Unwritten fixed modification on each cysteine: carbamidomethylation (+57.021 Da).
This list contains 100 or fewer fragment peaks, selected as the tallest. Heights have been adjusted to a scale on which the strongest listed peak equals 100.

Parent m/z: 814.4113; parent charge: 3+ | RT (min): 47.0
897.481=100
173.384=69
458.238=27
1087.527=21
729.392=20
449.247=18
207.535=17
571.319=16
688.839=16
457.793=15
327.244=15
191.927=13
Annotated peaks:
458.238 y4
729.392 y7 +TVA
897.481 y9 +PA
449.247 y9^2+
1087.527 b10
Possible identities:
* EPSLDDVFLALTDQPATVAPGER	60%
Measured neutral mass: 2440.212 Da

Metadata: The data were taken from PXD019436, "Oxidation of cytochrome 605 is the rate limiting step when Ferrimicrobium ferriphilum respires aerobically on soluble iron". Sample species: Ferrimicrobium acidiphilum DSM 19497. Recorded for this sample: strain: DSM 19497; material: cells. Digestion was done with trypsin. Data were collected with HCD fragmentation on Orbitrap Fusion.